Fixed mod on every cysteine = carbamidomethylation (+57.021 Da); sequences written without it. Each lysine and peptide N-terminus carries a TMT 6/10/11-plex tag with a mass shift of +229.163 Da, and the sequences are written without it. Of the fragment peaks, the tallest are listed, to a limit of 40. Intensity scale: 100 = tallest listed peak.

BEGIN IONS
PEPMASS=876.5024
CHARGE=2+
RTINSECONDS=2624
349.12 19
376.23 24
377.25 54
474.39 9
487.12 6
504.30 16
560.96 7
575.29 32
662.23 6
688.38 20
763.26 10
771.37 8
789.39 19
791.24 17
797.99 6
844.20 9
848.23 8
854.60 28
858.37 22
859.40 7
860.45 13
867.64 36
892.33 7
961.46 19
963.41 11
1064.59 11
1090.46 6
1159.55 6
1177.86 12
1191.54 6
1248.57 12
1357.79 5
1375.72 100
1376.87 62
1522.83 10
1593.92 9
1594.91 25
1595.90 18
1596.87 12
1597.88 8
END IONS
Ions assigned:
ion	m/z
y1 +K	376.23
y2 +Q	504.30
y3 +A	575.29
y4 +L	688.38
y5 +T	789.39
y6 +A	860.45
y7 +T	961.46
y8 +E	1090.46
y9 +T	1191.54
y11 +PS	1375.72
b1 +F	377.25
b2 +P	474.39
b4 +ST	662.23
b5 +E	791.24
b6 +T	892.33
b7 +A	963.41
b8 +T	1064.59
b10 +LA	1248.57
y2-17	487.12
y5-18	771.37
y11-18	1357.79
b9-18	1159.55
a1	349.12
a5	763.26
parent-18^2+	867.64
y11 isotope	1376.87
Candidate: FPSTETATLAQK
Probability correct: 0.99
PTMs: only the fixed ones | Molecular formula: C73[13C]8H132N16[15N]2O24 | Cleavages seen: 11 of 11 | From protein: Protein PRRC2C (PRRC2C, Q9Y520) | Residues: 1087-1098

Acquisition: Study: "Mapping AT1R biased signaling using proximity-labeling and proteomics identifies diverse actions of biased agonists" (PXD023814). The sample under study is from Homo sapiens. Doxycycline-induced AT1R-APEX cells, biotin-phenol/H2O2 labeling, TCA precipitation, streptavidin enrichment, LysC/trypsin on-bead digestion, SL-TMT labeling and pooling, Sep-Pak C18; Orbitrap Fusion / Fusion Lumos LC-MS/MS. Recorded for this sample: material: cells (streptavidin-enriched proximity-labeled proteins); genotype: doxycycline-inducible AT1R-APEX overexpression; extract: biotin-streptavidin enrichment; method: TMT multiplexed labeling, Orbitrap. Cleavage enzyme: trypsin. Fragmented by CID. The fragment scans are low resolution (about ±0.5 m/z).